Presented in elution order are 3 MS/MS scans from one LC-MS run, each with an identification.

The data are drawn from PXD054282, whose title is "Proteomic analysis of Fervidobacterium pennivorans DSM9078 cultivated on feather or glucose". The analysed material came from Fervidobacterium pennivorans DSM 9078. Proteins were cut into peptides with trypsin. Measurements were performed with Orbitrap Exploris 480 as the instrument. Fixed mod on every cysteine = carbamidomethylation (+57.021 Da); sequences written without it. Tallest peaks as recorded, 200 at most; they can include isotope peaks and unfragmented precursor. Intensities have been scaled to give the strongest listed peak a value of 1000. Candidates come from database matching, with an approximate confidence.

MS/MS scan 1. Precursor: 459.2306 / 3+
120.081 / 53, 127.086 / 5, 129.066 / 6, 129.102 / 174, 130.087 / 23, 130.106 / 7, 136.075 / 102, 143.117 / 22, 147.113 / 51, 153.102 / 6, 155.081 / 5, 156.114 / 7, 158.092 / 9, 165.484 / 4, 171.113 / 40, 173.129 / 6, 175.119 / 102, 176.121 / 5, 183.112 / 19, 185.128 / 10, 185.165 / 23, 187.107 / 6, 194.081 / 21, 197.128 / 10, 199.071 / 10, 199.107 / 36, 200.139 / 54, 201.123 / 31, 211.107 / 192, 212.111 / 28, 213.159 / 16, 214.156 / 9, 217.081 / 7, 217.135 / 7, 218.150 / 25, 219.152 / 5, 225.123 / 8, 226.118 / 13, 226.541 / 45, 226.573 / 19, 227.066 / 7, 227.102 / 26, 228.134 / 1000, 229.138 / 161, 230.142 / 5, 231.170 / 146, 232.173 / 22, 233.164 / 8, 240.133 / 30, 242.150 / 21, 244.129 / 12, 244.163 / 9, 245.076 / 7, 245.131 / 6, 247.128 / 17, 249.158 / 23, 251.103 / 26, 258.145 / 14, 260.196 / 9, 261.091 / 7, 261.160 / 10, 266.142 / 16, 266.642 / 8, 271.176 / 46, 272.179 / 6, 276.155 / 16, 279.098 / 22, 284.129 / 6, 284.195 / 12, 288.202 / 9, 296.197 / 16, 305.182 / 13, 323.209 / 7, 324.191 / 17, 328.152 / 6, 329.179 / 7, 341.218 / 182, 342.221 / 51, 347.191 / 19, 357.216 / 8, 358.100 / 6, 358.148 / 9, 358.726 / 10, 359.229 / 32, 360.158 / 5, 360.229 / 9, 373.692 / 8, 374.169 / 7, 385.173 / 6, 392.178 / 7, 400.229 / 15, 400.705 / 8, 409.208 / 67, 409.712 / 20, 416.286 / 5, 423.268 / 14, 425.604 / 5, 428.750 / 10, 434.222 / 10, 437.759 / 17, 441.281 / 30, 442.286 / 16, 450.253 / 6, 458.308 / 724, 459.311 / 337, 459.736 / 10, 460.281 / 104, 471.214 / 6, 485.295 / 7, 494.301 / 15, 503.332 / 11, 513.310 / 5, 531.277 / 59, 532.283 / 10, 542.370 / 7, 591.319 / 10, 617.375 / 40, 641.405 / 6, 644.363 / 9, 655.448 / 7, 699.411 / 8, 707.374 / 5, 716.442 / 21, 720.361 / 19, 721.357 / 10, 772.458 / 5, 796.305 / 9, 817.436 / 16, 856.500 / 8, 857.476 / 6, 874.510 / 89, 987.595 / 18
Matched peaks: 147.113 y1+ +K; 305.182 y3+ +GT; 434.222 y4+ +E; 531.277 y5+ +P; 266.142 y5++; 644.363 y6+ +I; 772.458 y7+ +K; 245.076 b2+ +ED; 129.102 y1-H2O+; 130.087 y1-NH3+; 227.066 b2-H2O+; 358.148 b6-NH3++; 217.081 a2+; 130.106 y1-H2O+ isotope; 266.642 y5++ isotope; 532.283 y5+ isotope
ID: EDMLDKIPEGTK
Confidence in the match: fairly high
Modifications: none | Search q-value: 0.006 | Taxon: Fervidobacterium pennivorans

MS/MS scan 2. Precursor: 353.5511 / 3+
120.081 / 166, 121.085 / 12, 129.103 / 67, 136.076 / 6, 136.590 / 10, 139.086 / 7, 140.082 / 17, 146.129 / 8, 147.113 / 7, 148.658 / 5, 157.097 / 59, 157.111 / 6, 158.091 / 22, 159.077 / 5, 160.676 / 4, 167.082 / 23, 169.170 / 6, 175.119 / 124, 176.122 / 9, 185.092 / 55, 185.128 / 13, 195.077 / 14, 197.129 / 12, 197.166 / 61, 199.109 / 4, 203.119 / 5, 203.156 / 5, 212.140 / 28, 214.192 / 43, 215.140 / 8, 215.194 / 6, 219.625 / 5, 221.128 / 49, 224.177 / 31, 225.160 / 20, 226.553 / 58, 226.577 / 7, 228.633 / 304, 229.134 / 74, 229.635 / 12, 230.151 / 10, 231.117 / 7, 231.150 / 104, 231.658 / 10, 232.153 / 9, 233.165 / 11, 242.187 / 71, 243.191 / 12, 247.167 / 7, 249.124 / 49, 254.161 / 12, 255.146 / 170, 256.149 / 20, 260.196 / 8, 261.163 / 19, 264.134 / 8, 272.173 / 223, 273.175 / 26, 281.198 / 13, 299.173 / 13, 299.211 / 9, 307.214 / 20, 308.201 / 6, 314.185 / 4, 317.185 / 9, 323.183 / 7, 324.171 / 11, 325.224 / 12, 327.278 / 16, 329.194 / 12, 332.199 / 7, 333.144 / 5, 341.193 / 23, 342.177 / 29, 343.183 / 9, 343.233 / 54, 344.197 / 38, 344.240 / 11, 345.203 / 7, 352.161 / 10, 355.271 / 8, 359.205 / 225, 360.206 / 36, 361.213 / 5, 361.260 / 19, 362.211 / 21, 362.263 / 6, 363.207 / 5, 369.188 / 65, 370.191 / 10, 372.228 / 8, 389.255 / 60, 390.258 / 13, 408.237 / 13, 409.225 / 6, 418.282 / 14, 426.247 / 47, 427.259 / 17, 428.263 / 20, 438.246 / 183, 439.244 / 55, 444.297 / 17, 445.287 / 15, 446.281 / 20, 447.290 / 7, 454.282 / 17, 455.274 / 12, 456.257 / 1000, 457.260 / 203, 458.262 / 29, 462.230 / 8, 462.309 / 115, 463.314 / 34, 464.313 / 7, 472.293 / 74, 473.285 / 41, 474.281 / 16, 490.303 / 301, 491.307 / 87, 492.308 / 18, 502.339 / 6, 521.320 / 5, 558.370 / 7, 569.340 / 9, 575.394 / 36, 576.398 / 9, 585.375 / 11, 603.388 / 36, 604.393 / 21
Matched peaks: 175.119 y1+ +R; 272.173 y2+ +P; 136.590 y2++; 359.205 y3+ +S; 456.257 y4+ +P; 228.633 y4++; 569.340 y5+ +L; 242.187 b2+ +KL; 343.233 b3+ +T; 490.303 b4+ +F; 603.388 b5+ +L; 158.091 y1-NH3+; 254.161 y2-H2O+; 255.146 y2-NH3+; 341.193 y3-H2O+; 342.177 y3-NH3+; 438.246 y4-H2O+; 219.625 y4-H2O++; 224.177 b2-H2O+; 225.160 b2-NH3+; 325.224 b3-H2O+; 472.293 b4-H2O+; 585.375 b5-H2O+; 214.192 a2+; 462.309 a4+; 575.394 a5+; 157.097 int(PS-CO); 167.082 int(PS-H2O); 185.092 int(PS); 197.129 int(LT-H2O); 215.140 int(LT); 221.128 int(TF-CO); 249.124 int(TF); 344.197 int(LTF-H2O); 362.211 int(LTF); 120.081 imm(F); 121.085 imm(F) isotope; 176.122 y1+ isotope; 215.194 a2+ isotope; 229.134 y4++ isotope; 229.635 y4++ 2nd isotope; 243.191 b2+ isotope; 256.149 y2-NH3+ isotope; 273.175 y2+ isotope; 343.183 y3-NH3+ isotope; 344.240 b3+ isotope; 345.203 int(LTF-H2O) isotope; 360.206 y3+ isotope; 361.213 y3+ 2nd isotope; 457.260 y4+ isotope; 458.262 y4+ 2nd isotope; 463.314 a4+ isotope; 464.313 a4+ 2nd isotope; 491.307 b4+ isotope; 492.308 b4+ 2nd isotope; 576.398 a5+ isotope; 604.393 b5+ isotope
ID: KLTFLPSPR
Confidence in the match: high
Modifications: none | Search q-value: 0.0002 | Taxon: Fervidobacterium pennivorans

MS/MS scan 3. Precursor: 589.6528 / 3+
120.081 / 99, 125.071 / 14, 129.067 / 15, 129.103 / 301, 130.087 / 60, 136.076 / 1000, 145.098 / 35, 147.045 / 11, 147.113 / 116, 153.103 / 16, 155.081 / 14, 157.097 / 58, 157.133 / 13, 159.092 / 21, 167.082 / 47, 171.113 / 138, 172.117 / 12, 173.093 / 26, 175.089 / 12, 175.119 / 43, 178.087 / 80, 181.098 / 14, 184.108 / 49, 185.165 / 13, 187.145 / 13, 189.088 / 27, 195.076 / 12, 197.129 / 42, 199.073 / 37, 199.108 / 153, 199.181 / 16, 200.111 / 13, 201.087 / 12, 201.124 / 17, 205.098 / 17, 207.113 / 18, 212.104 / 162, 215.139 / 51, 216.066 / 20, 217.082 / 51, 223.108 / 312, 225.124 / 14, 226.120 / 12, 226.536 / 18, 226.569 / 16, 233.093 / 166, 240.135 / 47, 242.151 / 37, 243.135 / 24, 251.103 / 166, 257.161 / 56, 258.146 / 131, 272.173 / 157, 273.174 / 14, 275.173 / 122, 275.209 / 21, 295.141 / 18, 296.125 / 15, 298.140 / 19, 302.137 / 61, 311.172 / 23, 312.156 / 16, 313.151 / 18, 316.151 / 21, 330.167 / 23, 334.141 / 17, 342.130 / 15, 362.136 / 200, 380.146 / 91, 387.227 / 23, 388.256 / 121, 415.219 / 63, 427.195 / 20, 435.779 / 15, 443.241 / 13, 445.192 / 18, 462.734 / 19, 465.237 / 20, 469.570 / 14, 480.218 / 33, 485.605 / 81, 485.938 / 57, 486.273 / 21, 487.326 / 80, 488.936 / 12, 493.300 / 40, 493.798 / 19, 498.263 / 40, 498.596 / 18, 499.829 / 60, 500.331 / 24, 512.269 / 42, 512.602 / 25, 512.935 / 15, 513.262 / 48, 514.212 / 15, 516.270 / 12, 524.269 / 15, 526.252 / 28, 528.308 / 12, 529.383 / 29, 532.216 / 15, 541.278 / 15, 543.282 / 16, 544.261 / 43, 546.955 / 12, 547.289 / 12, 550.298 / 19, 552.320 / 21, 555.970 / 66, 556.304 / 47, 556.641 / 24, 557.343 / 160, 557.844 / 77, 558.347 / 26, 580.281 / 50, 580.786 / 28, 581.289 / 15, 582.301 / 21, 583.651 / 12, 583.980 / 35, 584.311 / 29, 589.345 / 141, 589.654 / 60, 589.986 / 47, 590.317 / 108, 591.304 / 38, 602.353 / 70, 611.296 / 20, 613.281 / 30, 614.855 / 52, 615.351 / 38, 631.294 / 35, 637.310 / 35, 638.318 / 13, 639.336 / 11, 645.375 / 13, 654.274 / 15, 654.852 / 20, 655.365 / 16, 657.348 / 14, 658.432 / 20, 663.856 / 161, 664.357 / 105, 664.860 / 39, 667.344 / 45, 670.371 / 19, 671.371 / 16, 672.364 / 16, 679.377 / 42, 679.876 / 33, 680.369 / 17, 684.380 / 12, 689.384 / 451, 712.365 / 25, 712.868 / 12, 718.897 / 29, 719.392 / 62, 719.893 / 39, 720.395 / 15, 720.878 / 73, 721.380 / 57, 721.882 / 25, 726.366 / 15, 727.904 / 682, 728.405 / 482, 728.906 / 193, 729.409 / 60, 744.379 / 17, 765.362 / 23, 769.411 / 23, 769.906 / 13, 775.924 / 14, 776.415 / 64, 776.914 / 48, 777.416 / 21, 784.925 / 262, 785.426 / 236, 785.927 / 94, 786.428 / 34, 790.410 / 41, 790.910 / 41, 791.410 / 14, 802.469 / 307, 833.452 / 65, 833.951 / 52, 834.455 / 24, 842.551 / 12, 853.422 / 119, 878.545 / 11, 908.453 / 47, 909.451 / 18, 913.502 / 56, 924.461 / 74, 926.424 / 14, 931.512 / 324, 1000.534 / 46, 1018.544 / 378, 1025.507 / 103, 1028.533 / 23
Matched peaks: 147.113 y1+ +K; 529.383 y4+ +LLR; 658.432 y5+ +E; 842.551 y7+ +AL; 499.829 y8++ +R; 557.343 y9++ +D; 614.855 y10++ +D; 679.377 y11++ +E; 727.904 y12++ +P; 485.605 y12+++; 784.925 y13++ +N; 833.452 y14++ +P; 555.970 y14+++; 199.108 b2+ +TP; 313.151 b3+ +N; 654.274 b6+ +PED; 129.103 y1-H2O+; 130.087 y1-NH3+; 670.371 y11-H2O++; 718.897 y12-H2O++; 719.392 y12-NH3++; 775.924 y13-H2O++; 776.415 y13-NH3++; 181.098 b2-H2O+; 295.141 b3-H2O+; 296.125 b3-NH3+; 171.113 a2+; 583.651 prec-H2O+++; 583.980 prec-NH3+++; 589.654 prec+++; 342.130 int(PED); 172.117 a2+ isotope; 200.111 b2+ isotope; 485.938 y12+++ isotope; 486.273 y12+++ 2nd isotope; 500.331 y8++ isotope; 556.304 y14+++ isotope; 556.641 y14+++ 2nd isotope; 557.844 y9++ isotope; 558.347 y9++ 2nd isotope; 584.311 prec-NH3+++ isotope; 589.986 prec+++ isotope; 679.876 y11++ isotope; 719.893 y12-NH3++ isotope; 720.395 y12-NH3++ 2nd isotope; 728.405 y12++ isotope; 728.906 y12++ 2nd isotope; 729.409 y12++ 3rd isotope; 776.914 y13-NH3++ isotope; 777.416 y13-NH3++ 2nd isotope; 785.426 y13++ isotope; 785.927 y13++ 2nd isotope; 786.428 y13++ 3rd isotope; 833.951 y14++ isotope; 834.455 y14++ 2nd isotope
ID: TPNPEDDRALELLRK
Confidence in the match: high
Modifications: none | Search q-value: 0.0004 | Taxon: Fervidobacterium pennivorans